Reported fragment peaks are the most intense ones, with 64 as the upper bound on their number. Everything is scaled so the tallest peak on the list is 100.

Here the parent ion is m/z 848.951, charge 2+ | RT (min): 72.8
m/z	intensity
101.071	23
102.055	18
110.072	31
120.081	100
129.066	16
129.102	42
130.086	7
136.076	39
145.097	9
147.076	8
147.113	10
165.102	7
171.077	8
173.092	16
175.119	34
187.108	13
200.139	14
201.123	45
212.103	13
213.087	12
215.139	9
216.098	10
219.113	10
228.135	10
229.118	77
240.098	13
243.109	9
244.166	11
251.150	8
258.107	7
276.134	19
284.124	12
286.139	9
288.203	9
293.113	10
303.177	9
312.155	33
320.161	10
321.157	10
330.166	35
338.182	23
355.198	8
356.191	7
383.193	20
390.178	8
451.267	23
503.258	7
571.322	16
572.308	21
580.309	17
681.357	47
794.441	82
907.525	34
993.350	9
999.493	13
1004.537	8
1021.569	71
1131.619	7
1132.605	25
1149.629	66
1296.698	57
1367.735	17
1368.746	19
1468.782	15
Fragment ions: 175.119 -> y1+, 338.182 -> y2+, 451.267 -> y3+, 580.309 -> y4+, 681.357 -> y5+, 794.441 -> y6+, 907.525 -> y7+, 1021.569 -> y8+, 1149.629 -> y9+, 1296.698 -> y10+, 1367.735 -> y11+, 1468.782 -> y12+, 229.118 -> b2+, 330.166 -> b3+, 321.157 -> y2-NH3+, 1004.537 -> y8-NH3+, 1131.619 -> y9-H2O+, 1132.605 -> y9-NH3+, 312.155 -> b3-H2O+, 383.193 -> b4-H2O+, 201.123 -> a2+, 145.097 -> int. TA-CO, 173.092 -> int. TA, 200.139 -> int. NI-CO, 215.139 -> int. LT, 219.113 -> int. AF, 228.135 -> int. NI, 243.109 -> int. QN, 276.134 -> int. FQ, 320.161 -> int. TAF, 356.191 -> int. QNI, 390.178 -> int. FQN, 503.258 -> int. FQNI, 101.071 -> imm(Q), 102.055 -> imm(E), 120.081 -> imm(F), 136.076 -> imm(Y), 1368.746 -> y11+ isotope
Possible peptides:
1) VETAFQNILTEIYR, probability 99%
Modifications: none
Calculated monoisotopic mass: 1695.8832 Da
Intensity explained: 77%
Termini: one end was not made by the enzyme

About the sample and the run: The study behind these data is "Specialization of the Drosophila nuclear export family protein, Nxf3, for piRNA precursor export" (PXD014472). The sample was sourced from Drosophila melanogaster. Experimental condition: strain: w1118; material: ovary; genotype: wild type (control); time: 3-5 days old; treatment: Nxf3 immunoprecipitation; extract: anti-Nxf3 immunoprecipitate, on-bead trypsin digest. Enzyme: trypsin. Mass spectrometer: Q Exactive HF. Fragmentation method: HCD.